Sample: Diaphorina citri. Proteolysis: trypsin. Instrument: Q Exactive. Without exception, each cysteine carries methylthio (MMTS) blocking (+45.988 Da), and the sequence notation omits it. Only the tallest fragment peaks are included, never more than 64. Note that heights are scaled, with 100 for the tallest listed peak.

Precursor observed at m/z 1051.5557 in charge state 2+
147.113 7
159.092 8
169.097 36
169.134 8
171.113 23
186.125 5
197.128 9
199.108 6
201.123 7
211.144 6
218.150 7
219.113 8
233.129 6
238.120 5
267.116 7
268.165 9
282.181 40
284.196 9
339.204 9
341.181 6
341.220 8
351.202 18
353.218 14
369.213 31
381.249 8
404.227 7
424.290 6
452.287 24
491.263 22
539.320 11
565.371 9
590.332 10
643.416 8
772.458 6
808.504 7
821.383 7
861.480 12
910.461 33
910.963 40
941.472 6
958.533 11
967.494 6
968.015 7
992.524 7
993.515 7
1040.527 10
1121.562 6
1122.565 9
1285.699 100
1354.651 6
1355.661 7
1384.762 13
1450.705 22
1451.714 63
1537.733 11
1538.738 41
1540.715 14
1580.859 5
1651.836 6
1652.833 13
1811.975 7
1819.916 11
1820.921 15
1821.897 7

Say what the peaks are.
147.113 = y1 +K, 218.150 = y2 +A, 404.227 = y3 +W, 491.263 = y4 +S, 590.332 = y5 +V, 861.480 = y8 +GTI, 992.524 = y9 +M, 1121.562 = y10 +E, 1450.705 = y13 +PTM, 1537.733 = y14 +S, 171.113 = b2 +VA, 284.196 = b3 +L, 381.249 = b4 +P, 452.287 = b5 +A, 565.371 = b6 +L, 201.123 = y2-NH3, 993.515 = y19-NH3^2+, 424.290 = a5, 282.181 = int ALP, 353.218 = int ALPA, 369.213 = int PALS, 159.092 = imm(W)

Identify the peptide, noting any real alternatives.
VALPALSPTMEMGTIVSWAK (firm, 99%)

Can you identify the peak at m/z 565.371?
The signal at m/z 565.371 corresponds to b6, namely the first 6 residues (VALPAL), charge 1+.

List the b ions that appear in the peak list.
b2, b3, b4, b5 and b6.

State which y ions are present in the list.
y1, y2, y3, y4, y5, y8, y9, y10, y13 and y14.

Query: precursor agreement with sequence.
The error is +0.8 ppm relative to the theoretical m/z of 1051.5549.